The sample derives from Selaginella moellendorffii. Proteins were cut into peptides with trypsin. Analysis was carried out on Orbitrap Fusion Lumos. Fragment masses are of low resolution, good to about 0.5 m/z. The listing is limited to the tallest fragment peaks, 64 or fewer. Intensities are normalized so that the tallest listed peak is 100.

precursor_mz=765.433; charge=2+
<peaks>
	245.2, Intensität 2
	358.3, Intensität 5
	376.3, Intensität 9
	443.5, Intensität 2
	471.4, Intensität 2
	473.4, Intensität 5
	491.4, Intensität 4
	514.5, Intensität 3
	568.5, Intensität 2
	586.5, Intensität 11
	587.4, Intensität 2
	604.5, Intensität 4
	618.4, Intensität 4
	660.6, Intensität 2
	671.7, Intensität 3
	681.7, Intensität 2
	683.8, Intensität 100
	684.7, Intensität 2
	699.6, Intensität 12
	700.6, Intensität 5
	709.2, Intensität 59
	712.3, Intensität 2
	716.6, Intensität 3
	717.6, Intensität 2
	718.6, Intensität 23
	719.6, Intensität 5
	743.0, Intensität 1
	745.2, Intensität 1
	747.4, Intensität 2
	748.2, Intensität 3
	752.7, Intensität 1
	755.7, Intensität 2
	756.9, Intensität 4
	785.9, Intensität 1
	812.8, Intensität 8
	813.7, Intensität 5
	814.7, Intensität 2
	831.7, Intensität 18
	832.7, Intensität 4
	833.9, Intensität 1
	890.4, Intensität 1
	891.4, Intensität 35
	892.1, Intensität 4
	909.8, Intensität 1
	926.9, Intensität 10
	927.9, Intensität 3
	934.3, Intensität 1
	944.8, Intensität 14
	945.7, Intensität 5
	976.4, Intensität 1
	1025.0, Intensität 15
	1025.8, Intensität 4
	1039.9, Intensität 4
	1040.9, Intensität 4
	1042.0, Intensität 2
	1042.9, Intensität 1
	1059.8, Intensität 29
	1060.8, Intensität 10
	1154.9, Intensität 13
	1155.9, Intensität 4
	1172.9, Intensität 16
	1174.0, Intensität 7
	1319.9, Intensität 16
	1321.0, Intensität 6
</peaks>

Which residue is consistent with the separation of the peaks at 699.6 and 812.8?
With a residue mass of 113.1, leucine or isoleucine (L/I) matches the gap of 113.2.

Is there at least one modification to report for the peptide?
No, nothing to report.

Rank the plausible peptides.
IPFLDLLNIDTGAK
Chance of being right: 0.99
Alternative assignments: n/a

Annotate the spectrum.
[(376.3, "y4+"), (491.4, "y5+"), (604.5, "y6+"), (718.6, "y7+"), (831.7, "y8+"), (944.8, "y9+"), (1059.8, "y10+"), (1172.9, "y11+"), (1319.9, "y12+"), (660.6, "y12++"), (709.2, "y13++"), (471.4, "b4+"), (586.5, "b5+"), (699.6, "b6+"), (812.8, "b7+"), (926.9, "b8+"), (1039.9, "b9+"), (1154.9, "b10+"), (568.5, "b5-H2O+"), (909.8, "b8-NH3+"), (443.5, "a4+"), (671.7, "a6+"), (756.9, "parent-H2O++"), (719.6, "y7+ 13C"), (832.7, "y8+ 13C"), (927.9, "b8+ 13C"), (945.7, "y9+ 13C"), (1060.8, "y10+ 13C"), (1174.0, "y11+ 13C"), (1321.0, "y12+ 13C")]

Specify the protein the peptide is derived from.
Probable glutamyl endopeptidase, chloroplastic (SELMODRAFT_135368, D8TA80), residues 460 to 473 (shared; other genes: 1).

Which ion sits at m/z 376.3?
The ion at m/z 376.3 is y4+, corresponding to the last 4 residues (TGAK), charge 1+.

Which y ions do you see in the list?
y4, y5, y6, y7, y8, y9, y10, y11, y12 and y13.

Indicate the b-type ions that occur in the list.
b4, b5, b6, b7, b8, b9 and b10.